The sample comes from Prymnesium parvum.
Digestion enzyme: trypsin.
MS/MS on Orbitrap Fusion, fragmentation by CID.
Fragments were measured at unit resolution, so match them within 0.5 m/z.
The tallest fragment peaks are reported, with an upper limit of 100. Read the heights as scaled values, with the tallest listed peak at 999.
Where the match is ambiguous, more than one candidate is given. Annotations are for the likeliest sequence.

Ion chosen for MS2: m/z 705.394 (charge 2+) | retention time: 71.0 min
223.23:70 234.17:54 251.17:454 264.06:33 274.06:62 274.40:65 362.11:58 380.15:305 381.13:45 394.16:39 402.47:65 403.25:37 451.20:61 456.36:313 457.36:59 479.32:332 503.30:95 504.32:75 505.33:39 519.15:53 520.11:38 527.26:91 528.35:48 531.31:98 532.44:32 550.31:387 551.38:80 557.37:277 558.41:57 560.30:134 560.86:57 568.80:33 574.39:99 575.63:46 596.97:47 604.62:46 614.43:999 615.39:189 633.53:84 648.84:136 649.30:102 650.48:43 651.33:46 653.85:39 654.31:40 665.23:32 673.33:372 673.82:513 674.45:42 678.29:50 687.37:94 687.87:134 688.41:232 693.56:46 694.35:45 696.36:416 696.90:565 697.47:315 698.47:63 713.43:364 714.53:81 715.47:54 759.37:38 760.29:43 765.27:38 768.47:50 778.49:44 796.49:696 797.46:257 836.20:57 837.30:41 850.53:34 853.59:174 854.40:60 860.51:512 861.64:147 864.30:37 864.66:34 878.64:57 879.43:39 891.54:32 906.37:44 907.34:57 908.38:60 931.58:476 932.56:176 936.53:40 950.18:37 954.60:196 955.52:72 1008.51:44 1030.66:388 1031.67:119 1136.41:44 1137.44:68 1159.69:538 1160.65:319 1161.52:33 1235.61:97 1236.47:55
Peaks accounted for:
a2+	223.23
b2+	251.17
b3+	380.15
b3+ M+1	381.13
y4+	456.36
y4+ M+1	457.36
b4+	479.32
b5+	550.31
b5+ M+1	551.38
y5+	557.37
y5+ M+1	558.41
y6+	614.43
y6+ M+1	615.39
y12++	648.84
p-H2O++	696.36
y7+	713.43
y7+ M+1	714.53
a7+	768.47
b7-H2O+	778.49
b7+	796.49
b7+ M+1	797.46
b8+	853.59
b8+ M+1	854.40
y8+	860.51
y8+ M+1	861.64
y9+	931.58
y9+ M+1	932.56
b9-H2O+	936.53
b9+	954.60
b9+ M+1	955.52
y10+	1030.66
y10+ M+1	1031.67
y11+	1159.69
y11+ M+1	1160.65
b12+	1235.61
b12+ M+1	1236.47
Best match: LHEVAFVGTPLAR
Reliability: almost certain, 99%
Could also be: -
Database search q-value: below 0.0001
Source protein: Mitochondrial-processing peptidase subunit beta (AB1Y20_022992, A0AB34JEX8)
Neutral mass: 1408.773 Da